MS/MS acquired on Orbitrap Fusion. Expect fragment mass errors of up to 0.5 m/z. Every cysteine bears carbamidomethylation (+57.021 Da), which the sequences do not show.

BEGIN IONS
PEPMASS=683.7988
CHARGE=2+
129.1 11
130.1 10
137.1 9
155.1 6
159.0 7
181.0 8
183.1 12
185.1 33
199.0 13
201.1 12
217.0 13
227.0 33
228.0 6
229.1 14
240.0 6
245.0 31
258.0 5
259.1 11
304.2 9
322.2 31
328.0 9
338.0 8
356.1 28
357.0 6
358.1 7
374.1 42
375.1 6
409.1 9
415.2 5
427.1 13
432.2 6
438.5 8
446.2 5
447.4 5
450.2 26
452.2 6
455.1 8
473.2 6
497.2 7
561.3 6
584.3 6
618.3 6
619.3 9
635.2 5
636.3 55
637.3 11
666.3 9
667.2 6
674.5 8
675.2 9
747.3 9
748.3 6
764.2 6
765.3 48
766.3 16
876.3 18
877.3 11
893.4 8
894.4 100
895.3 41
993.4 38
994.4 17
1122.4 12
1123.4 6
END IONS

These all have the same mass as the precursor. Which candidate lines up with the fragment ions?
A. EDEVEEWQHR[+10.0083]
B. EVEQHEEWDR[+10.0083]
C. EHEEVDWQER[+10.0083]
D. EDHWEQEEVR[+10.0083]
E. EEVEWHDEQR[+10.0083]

Select A (EDEVEEWQHR[+10.0083]).

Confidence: 99%
Ion assignments: y6 894.4, y4 636.3, y5 765.3, b3 374.1, y6 M+1 895.3, y7 993.4, b2-H2O 227.0, y1 185.1, b2 245.0, y2 322.2, b3-H2O 356.1, y3 450.2, y6-H2O 876.3, y7 M+1 994.4, y5 M+1 766.3, a2 217.0, y8 1122.4, y4 M+1 637.3, y5-H2O 747.3, y2-H2O 304.2, y4-NH3 or y9^2 619.3, b4-H2O 455.1, immonium W 159.0, y7^2 497.2, y8 M+1 1123.4, b4 473.2, b5-H2O 584.3, b3-H2O M+1 357.0, b3 M+1 375.1, y4-H2O 618.3, y3-H2O 432.2